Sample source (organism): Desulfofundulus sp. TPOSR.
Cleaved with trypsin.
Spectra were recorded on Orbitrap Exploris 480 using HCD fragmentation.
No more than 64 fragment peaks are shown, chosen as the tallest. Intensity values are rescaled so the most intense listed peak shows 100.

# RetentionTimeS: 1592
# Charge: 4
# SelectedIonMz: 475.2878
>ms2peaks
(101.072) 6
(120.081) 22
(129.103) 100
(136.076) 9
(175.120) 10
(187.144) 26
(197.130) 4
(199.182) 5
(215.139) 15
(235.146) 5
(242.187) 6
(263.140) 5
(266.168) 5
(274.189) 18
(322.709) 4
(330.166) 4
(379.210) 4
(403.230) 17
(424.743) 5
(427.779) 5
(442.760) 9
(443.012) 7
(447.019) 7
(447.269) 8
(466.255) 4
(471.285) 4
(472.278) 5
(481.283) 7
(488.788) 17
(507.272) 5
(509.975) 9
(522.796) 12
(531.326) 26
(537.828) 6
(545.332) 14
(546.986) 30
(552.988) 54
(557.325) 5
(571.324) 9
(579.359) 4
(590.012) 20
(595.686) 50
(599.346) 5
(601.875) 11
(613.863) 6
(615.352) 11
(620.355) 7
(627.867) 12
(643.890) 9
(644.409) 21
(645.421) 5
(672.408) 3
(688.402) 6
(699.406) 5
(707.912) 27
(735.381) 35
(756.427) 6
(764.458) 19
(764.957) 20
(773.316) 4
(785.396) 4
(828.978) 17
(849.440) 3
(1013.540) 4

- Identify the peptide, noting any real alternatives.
  LKELQERFPLLKEVR, very strong

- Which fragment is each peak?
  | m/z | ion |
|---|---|
| 175.120 | y1 |
| 274.189 | y2 |
| 403.230 | y3 |
| 531.326 | y4 |
| 266.168 | y4^2 |
| 644.409 | y5 |
| 322.709 | y5^2 |
| 427.779 | y7^2 |
| 579.359 | y9^2 |
| 643.890 | y10^2 |
| 707.912 | y11^2 |
| 472.278 | y11^3 |
| 764.458 | y12^2 |
| 509.975 | y12^3 |
| 828.978 | y13^2 |
| 552.988 | y13^3 |
| 595.686 | y14^3 |
| 447.019 | y14^4 |
| 242.187 | b2 |
| 522.796 | b8^2 |
| 571.324 | b9^2 |
| 627.867 | b10^2 |
| 699.406 | y11-NH3^2 |
| 101.072 | Imm-Q |
| 120.081 | Imm-F |
| 447.269 | y14^4 13C |
| 764.957 | y12^2 13C |